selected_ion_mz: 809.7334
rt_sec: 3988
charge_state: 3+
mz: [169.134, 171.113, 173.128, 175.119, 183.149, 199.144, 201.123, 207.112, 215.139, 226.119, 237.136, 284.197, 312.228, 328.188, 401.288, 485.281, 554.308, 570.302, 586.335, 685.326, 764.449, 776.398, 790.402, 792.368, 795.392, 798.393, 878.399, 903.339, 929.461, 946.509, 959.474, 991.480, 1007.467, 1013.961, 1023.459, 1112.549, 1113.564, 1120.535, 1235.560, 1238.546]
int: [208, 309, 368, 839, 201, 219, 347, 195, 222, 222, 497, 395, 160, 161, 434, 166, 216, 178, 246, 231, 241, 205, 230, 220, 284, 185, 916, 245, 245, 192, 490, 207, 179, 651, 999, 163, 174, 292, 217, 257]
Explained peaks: y1 +R (175.119) | y3 +LL (401.288) | y15++ (929.461) | b2 +VA (171.113) | b6 (570.302) | b7 +D (685.326) | b18++ (1013.961) | y19-NH3++ (1120.535)
Likeliest peptide: VAGRADDETETTFSRFQDLLR
Conf.: 90%
Modifications: none
Calculated monoisotopic mass: 2426.1826 Da
Intensity explained: 26%
Bonds covered: 5 of 20
Residues whose order the peaks leave open: V1-A2, G3-D6, E8-D18

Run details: Organism of origin: Mus musculus. Conditions of this sample: material: nuclear extract; extract: GFP-trap immunoprecipitate. The digestion used trypsin. Data were collected with HCD fragmentation on Q Exactive HF-X.